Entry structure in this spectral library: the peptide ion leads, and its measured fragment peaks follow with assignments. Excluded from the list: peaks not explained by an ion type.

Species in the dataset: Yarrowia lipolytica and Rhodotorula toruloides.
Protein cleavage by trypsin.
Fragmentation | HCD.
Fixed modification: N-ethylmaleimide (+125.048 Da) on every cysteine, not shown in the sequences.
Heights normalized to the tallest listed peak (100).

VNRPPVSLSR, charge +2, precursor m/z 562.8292
112.086	5	imm(R-NH3)
157.108	3	y1-H2O
158.092	5	y1-NH3
175.118	21	y1
197.091	2	b2-NH3
214.118	6	b2
245.124	8	y2-NH3
262.151	2	y2
329.697	1	y6++
342.224	6	a3
352.207	2	b3-H2O
353.193	5	b3-NH3
358.207	3	y3-NH3
370.219	51	b3
375.235	1	y3
378.224	21	y7++
445.240	2	y4-NH3
447.761	6	y8-NH3++
456.275	6	y8++
462.267	3	y4
504.783	7	y9-NH3++
513.296	3	y9++
553.825	33	precursor-H2O++
554.318	21	precursor-NH3++
658.387	11	y6
663.393	7	b6
732.415	2	b7-H2O
737.430	4	y7-H2O
738.411	6	y7-NH3
750.423	5	b7
755.439	100	y7
835.511	4	a8
863.508	10	b8
894.514	8	y8-NH3
922.543	5	a9
932.531	3	b9-H2O
950.538	16	b9
1008.557	6	y9-NH3
Conf.: 99%

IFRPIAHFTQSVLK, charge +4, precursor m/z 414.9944
110.070	26	imm(H)
120.080	21	imm(F)
129.101	18	y1-H2O
130.085	16	y1-NH3
147.111	23	y1
187.107	3	internal SV
233.164	3	a2
242.186	4	y2-H2O
260.196	18	y2
304.176	5	internal FR
359.264	3	y3
418.249	12	b7++
446.296	12	y4
466.272	10	y12+++
480.268	5	y8++
491.783	8	b8++
515.296	100	y13+++
533.303	6	b9-H2O++
542.309	10	b9++
574.355	5	y5
597.331	4	b10-H2O++
606.336	3	b10++
640.847	11	b11-H2O++
649.851	6	b11++
675.402	17	y6
698.433	14	b6
822.469	19	y7
835.497	7	b7
Conf.: 99%

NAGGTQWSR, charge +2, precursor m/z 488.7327
158.092	41	a2
175.118	5	y1
186.086	25	b2
262.151	5	y2
448.233	9	y3
576.289	11	y4
677.324	6	y5
734.357	17	y6
773.371	6	y7-H2O
791.379	100	y7
862.418	6	y8
Conf.: 99%

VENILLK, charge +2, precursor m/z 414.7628
129.101	9	y1-H2O
130.086	9	y1-NH3
147.112	17	y1
200.139	11	internal NI-CO
201.122	71	a2
226.083	2	internal EN-H2O
227.176	4	internal IL
228.133	15	internal NI
229.117	32	b2
242.186	3	y2-H2O
244.093	8	internal EN
260.196	24	y2
339.166	6	internal ENI-H2O
341.218	21	internal NIL
343.160	8	b3
357.176	16	internal ENI
373.280	21	y3
454.303	5	internal NILL
456.245	5	b4
470.260	12	internal ENIL
486.365	12	y4
600.408	79	y5
711.439	14	y6-H2O
712.427	5	y6-NH3
729.450	100	y6
Conf.: 99%